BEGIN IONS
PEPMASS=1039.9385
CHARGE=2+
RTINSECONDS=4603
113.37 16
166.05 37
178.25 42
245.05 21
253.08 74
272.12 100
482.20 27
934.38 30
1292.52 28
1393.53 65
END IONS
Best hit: DGVLDSVTDQDSKDSTYSM[Oxidation] (0.90)
Mods: oxidation on M19; Calculated mass: 2077.8634 Da; Bonds covered: 5 of 18; Neutral mass: 2077.862 Da; Termini: one end was not made by the enzyme
Peaks accounted for: 166.05 (y1), 253.08 (y2), 272.12 (b3), 934.38 (y8), 1393.53 (y12)

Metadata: Recorded for this sample: organism: Saccharomyces cerevisiae. The proteins were cleaved with trypsin. Fragmentation technique: HCD.